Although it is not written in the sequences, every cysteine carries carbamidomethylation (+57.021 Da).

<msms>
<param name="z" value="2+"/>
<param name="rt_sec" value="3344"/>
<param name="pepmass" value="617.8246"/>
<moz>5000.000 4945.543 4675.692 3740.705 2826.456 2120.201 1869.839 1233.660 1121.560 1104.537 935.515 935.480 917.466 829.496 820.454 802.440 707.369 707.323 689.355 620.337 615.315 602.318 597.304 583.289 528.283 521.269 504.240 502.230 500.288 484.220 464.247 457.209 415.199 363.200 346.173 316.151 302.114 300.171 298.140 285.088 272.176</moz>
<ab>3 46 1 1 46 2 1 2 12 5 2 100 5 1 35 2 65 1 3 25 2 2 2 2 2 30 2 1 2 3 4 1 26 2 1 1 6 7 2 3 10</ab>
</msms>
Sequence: LWDLSVGTSTR, probability 0.99
Modified residues: none
Molecular formula: C54H87N15O18
Calculated monoisotopic mass: 1233.6354 Da
Error: -0.6 ppm
Measured neutral mass: 1233.635 Da
Assigned peaks:
ion	m/z
y9	935.480
y7	707.369
y8	820.454
y5	521.269
b3	415.199
y6	620.337
y10	1121.560
a2	272.176
b2	300.171
int(WD)	302.114
y10-NH3	1104.537
y9-H2O	917.466
y4	464.247
y7-H2O	689.355
y8-H2O	802.440
a4	500.288
int(DLS-H2O)	298.140
b4	528.283
b5	615.315
y3	363.200
b5-H2O	597.304
y5-NH3	504.240
int(WDLS)	502.230
int(DLS)	316.151
y3-NH3	346.173

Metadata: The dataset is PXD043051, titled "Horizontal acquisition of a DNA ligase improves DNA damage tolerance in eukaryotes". The sample originates from Adineta vaga. Conditions of this sample: material: whole animal soluble protein extract. Proteolysis was carried out with trypsin. Mass spectrometer: timsTOF Pro.